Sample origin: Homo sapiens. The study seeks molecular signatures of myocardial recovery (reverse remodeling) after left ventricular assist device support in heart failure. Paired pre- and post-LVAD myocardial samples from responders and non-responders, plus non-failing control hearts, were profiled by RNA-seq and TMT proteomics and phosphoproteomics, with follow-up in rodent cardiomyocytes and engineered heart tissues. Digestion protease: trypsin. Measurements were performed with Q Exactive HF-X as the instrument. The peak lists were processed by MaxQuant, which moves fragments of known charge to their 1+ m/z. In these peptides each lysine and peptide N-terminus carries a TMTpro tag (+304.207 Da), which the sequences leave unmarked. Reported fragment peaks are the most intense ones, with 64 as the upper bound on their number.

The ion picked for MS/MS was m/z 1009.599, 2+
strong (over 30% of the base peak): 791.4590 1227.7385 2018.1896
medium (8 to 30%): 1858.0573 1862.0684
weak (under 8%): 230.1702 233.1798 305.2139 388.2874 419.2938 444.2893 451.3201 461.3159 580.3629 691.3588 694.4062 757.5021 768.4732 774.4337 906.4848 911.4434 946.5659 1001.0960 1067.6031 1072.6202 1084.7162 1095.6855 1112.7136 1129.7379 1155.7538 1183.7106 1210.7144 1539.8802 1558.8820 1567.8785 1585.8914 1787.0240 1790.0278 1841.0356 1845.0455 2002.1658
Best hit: RPQVTLLDPNEK (firm)
Modifications: only the fixed ones; Monoisotopic mass: 2017.1817 Da; Explained intensity: 70%; Backbone bonds with an ion: 6 of 11; Source protein: NADH-cytochrome b5 reductase 1 (CYB5R1, Q9UHQ9); Residues: 35-46; Species: Homo sapiens; Neutral mass: 2017.183 Da
Labelled peaks:
1227.7385: b8
2018.1896: prec
791.4590: y4
1210.7144: b8-NH3
461.3159: b1
451.3201: y1
305.2139: tag ion
580.3629: y2
1112.7136: b7
1084.7162: a7
1567.8785: b11
906.4848: y5
1539.8802: y11-H2O
694.4062: y3
768.4732: b4-NH3
1095.6855: b7-NH3
774.4337: y4-NH3